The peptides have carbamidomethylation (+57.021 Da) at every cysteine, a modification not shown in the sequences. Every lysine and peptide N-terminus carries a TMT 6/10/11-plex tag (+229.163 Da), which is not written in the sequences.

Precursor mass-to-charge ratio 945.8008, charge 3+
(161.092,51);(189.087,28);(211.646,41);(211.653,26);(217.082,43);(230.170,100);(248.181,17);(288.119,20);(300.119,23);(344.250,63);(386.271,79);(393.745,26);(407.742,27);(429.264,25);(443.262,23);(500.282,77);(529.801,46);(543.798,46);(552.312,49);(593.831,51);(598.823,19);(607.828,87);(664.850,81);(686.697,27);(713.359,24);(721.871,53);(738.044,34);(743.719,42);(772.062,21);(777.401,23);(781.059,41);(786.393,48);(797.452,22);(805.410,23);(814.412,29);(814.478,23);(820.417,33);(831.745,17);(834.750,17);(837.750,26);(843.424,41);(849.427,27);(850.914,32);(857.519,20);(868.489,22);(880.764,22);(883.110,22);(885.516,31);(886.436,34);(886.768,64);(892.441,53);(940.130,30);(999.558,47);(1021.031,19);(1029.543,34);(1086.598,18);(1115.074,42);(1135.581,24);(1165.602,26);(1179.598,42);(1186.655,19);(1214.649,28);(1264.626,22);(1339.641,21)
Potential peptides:
* RPSPFANSQNNEEKGNETSEAA [confident]
Modifications: only the fixed ones
Molecular formula: C112[13C]8H189N33[15N]2O44
Bonds covered: 14 of 21
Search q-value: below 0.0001
Protein: Uncharacterized protein (Synpcc7942_0347, Q31RE0)
Taxon: Synechococcus elongatus
Peak annotations: 161.092 y2, 189.087 internal TS, 217.082 internal SE, 230.170 tag ion, 288.119 internal SEA, 386.271 b1, 407.742 b5 2+, 443.262 b6 2+, 500.282 b7 2+, 543.798 b8 2+, 598.823 b9-H2O 2+, 607.828 b9 2+, 664.850 b10 2+, 713.359 b11-NH3 2+, 721.871 b11 2+, 786.393 b12 2+, 797.452 b5-NH3, 814.478 b5, 850.914 b13 2+, 857.519 a6, 868.489 b6-NH3, 885.516 b6, 940.130 p-NH3 3+, 999.558 b7, 1021.031 b14-NH3 2+, 1029.543 b14 2+, 1086.598 b8, 1115.074 b16 2+, 1135.581 y9, 1179.598 b17 2+, 1186.655 a9, 1214.649 b9, 1264.626 y10

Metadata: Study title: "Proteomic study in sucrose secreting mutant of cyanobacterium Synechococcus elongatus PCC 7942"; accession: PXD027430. Biological source: Synechococcus elongatus PCC 7942 = FACHB-805. Recorded for this sample: strain: PCC 7942. Cleavage enzyme: trypsin. Tandem mass spectra were obtained on Q Exactive HF.